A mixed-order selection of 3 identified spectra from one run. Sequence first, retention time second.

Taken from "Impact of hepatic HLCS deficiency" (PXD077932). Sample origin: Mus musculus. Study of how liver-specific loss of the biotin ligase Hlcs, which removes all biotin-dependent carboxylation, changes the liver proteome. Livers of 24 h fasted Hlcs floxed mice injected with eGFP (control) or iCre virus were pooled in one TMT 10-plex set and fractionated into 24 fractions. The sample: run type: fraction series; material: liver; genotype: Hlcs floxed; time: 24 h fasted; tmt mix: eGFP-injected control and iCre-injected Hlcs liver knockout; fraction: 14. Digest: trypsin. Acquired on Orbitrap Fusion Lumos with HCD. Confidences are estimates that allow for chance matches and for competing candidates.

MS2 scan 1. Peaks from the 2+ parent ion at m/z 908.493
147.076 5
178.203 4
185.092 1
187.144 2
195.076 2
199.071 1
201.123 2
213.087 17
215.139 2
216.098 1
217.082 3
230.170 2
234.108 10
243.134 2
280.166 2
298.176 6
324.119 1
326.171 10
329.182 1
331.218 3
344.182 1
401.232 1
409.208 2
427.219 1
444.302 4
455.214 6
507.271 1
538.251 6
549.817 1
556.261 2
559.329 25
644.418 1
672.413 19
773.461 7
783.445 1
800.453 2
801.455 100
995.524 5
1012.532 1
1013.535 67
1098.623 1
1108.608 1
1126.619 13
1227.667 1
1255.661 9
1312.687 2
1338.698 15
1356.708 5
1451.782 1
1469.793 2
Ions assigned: 801.455 = b5, 1013.535 = b7, 559.329 = b3, 672.413 = b4, 213.087 = internal-PD, 1338.698 = b10-18, 1126.619 = b8, 326.171 = internal-PDI, 234.108 = y2, 1255.661 = b9, 773.461 = a5, 455.214 = internal-DIEP, 995.524 = b7-18, 147.076 = y1, 1356.708 = b10, 444.302 = b2, 217.082 = y2-17, 331.218 = b1, 230.170 = cleaved tag, 201.123 = internal-LS, 243.134 = internal-IE, 187.144 = internal-TL-28, 215.139 = internal-TL, 556.261 = internal-PDIET, 1469.793 = b11, 1098.623 = a8, 344.182 = internal-IET, 783.445 = b5-18, 185.092 = internal-PD-28, 1451.782 = b11-18, 216.098 = y2-18, 644.418 = a4, 1227.667 = a9, 1108.608 = b8-18, 329.182 = y3-18
Best match: (tmt)-TIDIEPDIETLLSQ (confident)
tR = 79.2 min

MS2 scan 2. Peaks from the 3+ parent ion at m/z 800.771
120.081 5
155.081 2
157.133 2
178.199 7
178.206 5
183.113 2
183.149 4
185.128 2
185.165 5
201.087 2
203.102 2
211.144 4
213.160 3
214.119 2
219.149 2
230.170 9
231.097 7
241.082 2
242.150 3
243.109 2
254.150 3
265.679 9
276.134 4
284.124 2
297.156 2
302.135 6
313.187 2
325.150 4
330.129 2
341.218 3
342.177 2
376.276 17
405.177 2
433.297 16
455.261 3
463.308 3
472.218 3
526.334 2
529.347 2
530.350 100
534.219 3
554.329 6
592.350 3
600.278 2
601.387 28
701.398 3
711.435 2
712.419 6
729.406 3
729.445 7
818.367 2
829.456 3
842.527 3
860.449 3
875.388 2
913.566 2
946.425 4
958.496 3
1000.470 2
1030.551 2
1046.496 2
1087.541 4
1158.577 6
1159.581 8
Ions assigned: 530.350 = y3, 601.387 = y4, 376.276 = y1, 433.297 = y2, 230.170 = cleaved tag, 265.679 = y3^2+, 1159.581 = b11 M+1, 231.097 = internal-TE, 729.445 = y5, 1158.577 = b11, 712.419 = y5-17, 302.135 = internal-TEA, 554.329 = b6, 185.165 = a2, 120.081 = imm(F), 1087.541 = b10, 276.134 = internal-FQ, 829.456 = b8, 958.496 = b9, 213.160 = b2, 242.150 = internal-LQ, 341.218 = b3, 842.527 = y6, 455.261 = b5, 701.398 = b7, 534.219 = internal-FQEE, 405.177 = internal-FQE, 297.156 = internal-QAP, 526.334 = a6, 342.177 = internal-VQGG, 203.102 = internal-TE-28, 313.187 = internal-ALQ, 214.119 = internal-GGV, 157.133 = internal-AL-28, 201.087 = internal-EA, 243.109 = internal-QGG, 185.128 = internal-AL, 284.124 = internal-TEA-18, 1030.551 = y18^2+, 913.566 = y7, 330.129 = internal-EEA, 155.081 = internal-PG
Best match: LVQGGVFQEEAVTEALQAPGK(tmt) (confident)
tR = 64.2 min

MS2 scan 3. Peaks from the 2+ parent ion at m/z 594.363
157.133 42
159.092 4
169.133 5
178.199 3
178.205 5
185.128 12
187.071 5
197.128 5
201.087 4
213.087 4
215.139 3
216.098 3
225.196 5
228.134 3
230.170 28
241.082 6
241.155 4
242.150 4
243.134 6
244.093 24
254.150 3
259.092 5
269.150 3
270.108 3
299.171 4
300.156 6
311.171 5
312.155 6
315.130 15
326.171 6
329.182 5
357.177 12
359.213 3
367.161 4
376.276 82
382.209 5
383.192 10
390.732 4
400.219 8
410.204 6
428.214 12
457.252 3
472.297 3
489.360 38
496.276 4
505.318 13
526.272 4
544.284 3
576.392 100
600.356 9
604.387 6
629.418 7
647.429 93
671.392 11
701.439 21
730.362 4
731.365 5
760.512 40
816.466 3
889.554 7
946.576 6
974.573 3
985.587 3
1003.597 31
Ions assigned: 576.392 = y3, 647.429 = y4, 376.276 = y1, 157.133 = a2, 760.512 = y5, 489.360 = y2, 1003.597 = y8, 230.170 = cleaved tag, 244.093 = internal-GGE, 185.128 = b2, 428.214 = b5, 357.177 = internal-IGGE, 400.219 = a5, 629.418 = y4-18, 889.554 = y6, 243.134 = internal-EL, 946.576 = y7, 410.204 = b5-18, 300.156 = internal-GEL, 187.071 = internal-GE, 242.150 = b3, 299.171 = b4, 985.587 = y8-18, 215.139 = internal-EL-28, 228.134 = internal-IGG
Best match: AIGGELASIK(tmt) (confident)
tR = 51.5 min